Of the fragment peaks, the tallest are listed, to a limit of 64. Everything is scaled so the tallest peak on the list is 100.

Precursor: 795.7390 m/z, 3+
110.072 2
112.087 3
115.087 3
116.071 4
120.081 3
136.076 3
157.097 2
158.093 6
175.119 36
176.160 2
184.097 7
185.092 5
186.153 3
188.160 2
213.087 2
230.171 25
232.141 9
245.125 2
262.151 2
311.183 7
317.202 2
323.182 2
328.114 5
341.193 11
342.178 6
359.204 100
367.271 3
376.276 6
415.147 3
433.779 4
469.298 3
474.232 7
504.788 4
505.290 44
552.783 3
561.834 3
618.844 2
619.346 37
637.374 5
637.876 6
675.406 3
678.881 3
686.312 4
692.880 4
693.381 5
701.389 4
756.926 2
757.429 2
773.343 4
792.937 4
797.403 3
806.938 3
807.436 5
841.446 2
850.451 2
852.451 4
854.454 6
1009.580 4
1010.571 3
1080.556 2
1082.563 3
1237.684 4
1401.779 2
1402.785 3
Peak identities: y(1) +R (175.119) | y(2) +S (262.151) | y(3) +P (359.204) | y(4) +D (474.232) | y(6) +PD (686.312) | y(7) +S (773.343) | b(1) +[+229.1629]-S (317.202) | b(5) (1009.580) | b(5)²⁺ (505.290) | b(6)²⁺ +L (561.834) | b(7) +D (1237.684) | b(7)²⁺ (619.346) | b(8)²⁺ +F (692.880) | b(9)²⁺ +K[+100.0160] (806.938) | b(10)²⁺ +S (850.451) | y(1)-NH3 (158.093) | y(2)-NH3 (245.125) | y(3)-H2O (341.193) | y(3)-NH3 (342.178) | b(10)-H2O²⁺ (841.446) | int(SP-CO) (157.097) | int(SP) (185.092) | int(PD) (213.087) | int(PDD) (328.114) | int(SPDD) (415.147) | int(GK[+229.1629]YD) (693.381) | imm. R-NH3 (112.087) | imm. F (120.081) | imm. Y (136.076) | tag ion (230.171) | b(9)²⁺ 13C (807.436)
Candidate peptides:
  [+229.1629]-SGK[+229.1629]YDLDFK[+100.0160]SPDDPSR, probability 0.90
Modifications: a TMT 6/10/11-plex tag on the N-terminus, a TMT 6/10/11-plex tag on K3 and succinylation on K9
Precursor error: +2.1 ppm
Bonds covered: 11 of 15
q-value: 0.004
Source protein: Alpha-enolase (Eno1, P17182)
Residues: 254-269
Protein's organism: Mus musculus
Residues the ladder does not order: G2-D5, P11-D12

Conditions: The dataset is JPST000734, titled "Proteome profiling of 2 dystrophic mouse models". Species: Mus musculus. Sample conditions: strain: C57BL/6 background; material: tibialis anterior muscle; health: mixed: healthy and Duchenne muscular dystrophy models; multiplexed genotypes: wild type, mdx, mdx52 (3 mice each); fraction: IEF fraction 18. The sample was digested using trypsin. Spectra from Q Exactive, fragmentation method HCD.